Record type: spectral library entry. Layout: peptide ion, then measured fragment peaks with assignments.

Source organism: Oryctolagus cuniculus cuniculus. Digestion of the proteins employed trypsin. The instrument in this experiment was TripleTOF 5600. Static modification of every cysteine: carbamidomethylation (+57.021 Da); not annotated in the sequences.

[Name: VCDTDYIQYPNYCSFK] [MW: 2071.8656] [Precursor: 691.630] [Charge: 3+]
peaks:
101.071[173] [imm(Q)], 110.072[176], 120.081[212] [imm(F)]
129.103[247] [y(1)-H2O+], 136.075[999] [imm(Y)], 199.071[140]
212.103[626], 216.099[134], 217.081[201]
247.111[149], 248.069[145], 250.121[136]
251.103[222], 260.106[236] [b(2)+], 276.065[327]
279.100[162], 294.182[157] [y(2)+], 314.096[168]
332.114[157], 375.154[508], 377.114[366] [internal-CDT]
380.145[204] [internal-TDY], 381.211[243] [y(3)+], 474.128[178]
492.139[479] [internal-CDTD], 495.169[178] [internal-DTDY], 507.196[131]
541.244[357] [y(4)+], 591.209[244] [b(5)+], 594.232[142]
627.206[156], 655.205[182], 704.305[321] [y(5)+]
726.271[151] [a(6)+], 741.427[284], 754.266[234] [b(6)+]
818.352[232] [y(6)+], 915.402[835] [y(7)+], 942.541[220]
1078.464[140] [y(8)+]
Confidence: 99%

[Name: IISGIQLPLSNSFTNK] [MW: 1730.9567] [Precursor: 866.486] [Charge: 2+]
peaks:
110.071[160], 120.080[264] [imm(F)], 129.104[183] [y(1)-H2O+]
136.075[181], 167.082[136], 183.149[181]
197.129[125], 199.181[375] [a(2)+], 226.115[122]
227.175[252] [b(2)+], 240.133[146] [internal-ISG-H2O], 242.146[138]
258.147[327] [internal-ISG], 261.154[137] [y(2)+], 272.170[122]
340.066[147], 343.226[124], 362.199[196] [y(3)+]
367.196[136], 371.229[126] [b(4)+], 383.202[270]
386.205[221] [internal-SGIQ], 400.236[196], 454.261[137]
455.224[156], 482.252[135], 499.266[332]
554.292[124], 581.140[172], 596.324[135]
612.362[124] [b(6)+], 641.317[119], 710.347[146] [y(6)+]
797.387[245] [y(7)+], 846.492[137], 914.488[124]
1007.522[999] [y(9)+], 1034.546[406], 1120.590[188] [y(10)+]
1133.610[208]
Confidence: 99%

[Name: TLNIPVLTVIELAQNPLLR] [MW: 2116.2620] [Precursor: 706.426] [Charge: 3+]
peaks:
120.078[242], 129.102[242], 136.075[220]
175.119[368] [y(1)+], 183.148[280] [internal-IP-CO], 187.145[999] [a(2)+]
197.130[495] [b(2)-H2O+], 199.183[368], 200.139[439] [internal-LN-CO]
201.124[649] [internal-TV], 207.109[377], 211.144[280] [internal-IP]
215.140[798] [b(2)+], 228.133[282] [internal-LN], 229.120[439]
243.132[291], 271.179[248] [y(2)-NH3+], 280.157[220]
284.160[220], 310.208[261], 312.155[220] [b(3)-NH3+]
329.181[674] [b(3)+], 330.172[420], 367.177[377]
393.244[641], 411.262[400] [internal-PVLT], 453.237[249]
492.322[227], 498.343[853] [y(4)+], 612.388[498] [y(5)+]
629.268[319], 740.445[862] [y(6)+], 811.471[582] [y(7)+]
918.569[282], 919.555[347], 924.548[529] [y(8)+]
1053.613[311] [y(9)+], 1082.618[221], 1166.736[221]
1366.807[247] [y(12)+]
Confidence: 99%

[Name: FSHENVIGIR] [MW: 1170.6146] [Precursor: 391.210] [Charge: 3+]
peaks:
110.072[224] [imm(H)], 120.082[191] [imm(F)], 143.120[240]
149.024[820], 158.092[146] [y(1)-NH3+], 167.036[145]
175.121[224] [y(1)+], 225.097[188], 239.114[54] [internal-HE-CO]
249.098[54] [internal-HE-H2O], 267.108[80] [internal-HE], 271.180[72] [y(2)-NH3+]
283.047[53], 288.200[59] [y(2)+], 310.179[118]
328.197[157] [y(3)-NH3+], 335.154[73], 336.133[152]
345.226[999] [y(3)+], 354.154[215] [b(3)-H2O+], 363.144[74] [internal-HEN-H2O]
372.171[176] [b(3)+], 381.155[98] [internal-HEN], 382.137[55]
458.311[430] [y(4)+], 468.178[85], 468.298[53]
478.166[53], 501.213[182] [b(4)+], 557.367[60] [y(5)+]
567.263[61], 570.234[58], 587.260[60] [a(5)+]
598.219[67] [b(5)-NH3+], 615.257[402] [b(5)+], 686.322[65]
686.326[99] [a(6)+], 697.297[60] [b(6)-NH3+], 714.316[146] [b(6)+]
800.462[95] [y(7)+]
Confidence: 99%